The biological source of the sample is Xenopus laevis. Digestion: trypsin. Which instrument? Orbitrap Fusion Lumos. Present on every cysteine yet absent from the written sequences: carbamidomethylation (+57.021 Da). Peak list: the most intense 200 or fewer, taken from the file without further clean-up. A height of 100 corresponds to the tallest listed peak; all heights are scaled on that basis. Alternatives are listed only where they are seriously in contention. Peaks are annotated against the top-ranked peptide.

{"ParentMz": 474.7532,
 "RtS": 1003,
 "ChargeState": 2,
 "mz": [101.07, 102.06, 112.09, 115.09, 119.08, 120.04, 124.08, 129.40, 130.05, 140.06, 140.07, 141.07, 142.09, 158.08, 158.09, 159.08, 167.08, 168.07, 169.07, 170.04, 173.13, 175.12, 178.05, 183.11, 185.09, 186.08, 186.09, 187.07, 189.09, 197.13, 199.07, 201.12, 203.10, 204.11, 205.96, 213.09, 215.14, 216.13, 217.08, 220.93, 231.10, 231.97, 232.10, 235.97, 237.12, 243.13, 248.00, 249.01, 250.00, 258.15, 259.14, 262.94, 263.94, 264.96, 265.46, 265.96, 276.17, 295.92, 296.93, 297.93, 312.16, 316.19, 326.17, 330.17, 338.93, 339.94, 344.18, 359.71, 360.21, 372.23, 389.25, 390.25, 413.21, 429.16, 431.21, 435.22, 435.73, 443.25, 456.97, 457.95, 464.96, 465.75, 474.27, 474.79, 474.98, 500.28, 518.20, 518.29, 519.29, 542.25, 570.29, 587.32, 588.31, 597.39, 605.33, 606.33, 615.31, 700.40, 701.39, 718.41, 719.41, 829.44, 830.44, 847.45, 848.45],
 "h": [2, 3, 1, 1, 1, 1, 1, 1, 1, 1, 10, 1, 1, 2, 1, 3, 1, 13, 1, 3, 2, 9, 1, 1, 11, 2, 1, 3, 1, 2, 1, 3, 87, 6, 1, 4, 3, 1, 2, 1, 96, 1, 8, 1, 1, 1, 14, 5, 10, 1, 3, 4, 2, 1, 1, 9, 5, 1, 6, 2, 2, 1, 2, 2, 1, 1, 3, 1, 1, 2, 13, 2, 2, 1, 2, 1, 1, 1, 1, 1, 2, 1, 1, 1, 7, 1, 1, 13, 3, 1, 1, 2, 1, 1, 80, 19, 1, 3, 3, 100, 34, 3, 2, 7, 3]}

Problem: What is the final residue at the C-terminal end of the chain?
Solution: It is arginine (R).

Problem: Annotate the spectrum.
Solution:
  175.12 y1
  276.17 y2
  389.25 y3
  518.29 y4
  605.33 y5
  718.41 y6
  359.71 y6++
  847.45 y7
  231.10 b2
  344.18 b3
  431.21 b4
  158.09 y1-NH3
  258.15 y2-H2O
  259.14 y2-NH3
  372.23 y3-NH3
  500.28 y4-H2O
  587.32 y5-H2O
  700.40 y6-H2O
  701.39 y6-NH3
  829.44 y7-H2O
  213.09 b2-H2O
  326.17 b3-H2O
  413.21 b4-H2O
  542.25 b5-H2O
  203.10 a2
  316.19 a3
  465.75 precursor-H2O++
  173.13 internal-IS-CO
  183.11 internal-IS-H2O
  189.09 internal-SE-CO
  197.13 internal-LT-H2O
  199.07 internal-SE-H2O
  201.12 internal-IS
  215.14 internal-LT
  217.08 internal-SE
  243.13 internal-EI
  312.16 internal-EIS-H2O
  330.17 internal-EIS
  443.25 internal-ISEL
  102.06 imm(E)
  112.09 imm(R-NH3)
  204.11 a2 13C
  232.10 b2 13C
  360.21 y6++ 13C
  390.25 y3 13C
  519.29 y4 13C
  606.33 y5 13C
  719.41 y6 13C
  830.44 y7-H2O 13C
  848.45 y7 13C

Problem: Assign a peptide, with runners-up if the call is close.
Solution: TEISELTR [high]

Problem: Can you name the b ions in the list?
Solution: b2, b3 and b4.

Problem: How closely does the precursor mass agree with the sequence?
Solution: -0.6 ppm, based on a calculated m/z of 474.7535.